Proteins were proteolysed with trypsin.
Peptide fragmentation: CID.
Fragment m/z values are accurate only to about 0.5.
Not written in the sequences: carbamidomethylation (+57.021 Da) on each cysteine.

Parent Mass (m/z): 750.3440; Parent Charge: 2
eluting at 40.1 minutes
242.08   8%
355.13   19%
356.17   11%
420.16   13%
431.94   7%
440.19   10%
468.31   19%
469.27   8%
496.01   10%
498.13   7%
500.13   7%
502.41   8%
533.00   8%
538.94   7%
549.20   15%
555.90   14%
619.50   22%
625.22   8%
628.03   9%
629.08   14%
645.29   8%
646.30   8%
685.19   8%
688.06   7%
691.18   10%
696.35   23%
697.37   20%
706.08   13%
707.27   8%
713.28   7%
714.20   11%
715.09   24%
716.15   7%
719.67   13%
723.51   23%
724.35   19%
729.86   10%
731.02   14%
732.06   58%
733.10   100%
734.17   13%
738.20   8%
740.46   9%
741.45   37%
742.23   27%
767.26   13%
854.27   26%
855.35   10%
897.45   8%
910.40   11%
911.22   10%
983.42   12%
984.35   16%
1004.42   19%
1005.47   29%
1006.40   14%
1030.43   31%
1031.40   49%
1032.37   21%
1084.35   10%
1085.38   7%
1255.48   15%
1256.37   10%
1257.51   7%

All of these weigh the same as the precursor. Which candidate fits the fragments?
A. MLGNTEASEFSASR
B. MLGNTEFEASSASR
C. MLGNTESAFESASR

Answer: C

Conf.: high, 99%
What each peak is:
| m/z | ion |
|---|---|
| 733.10 | b7 |
| 741.45 | prec-18^2 |
| 854.27 | y8 |
| 696.35 | y6 |
| 549.20 | y5 |
| 1255.48 | y12 |
| 629.08 | b6-17 |
| 767.26 | y7 |
| 420.16 | y4 |
| 734.17 | b7 isotope |
| 983.42 | y9 |
| 855.35 | y8 isotope |
| 1256.37 | y12 isotope |
| 1084.35 | y10 |
| 1085.38 | y10 isotope |
| 500.13 | b5-17 |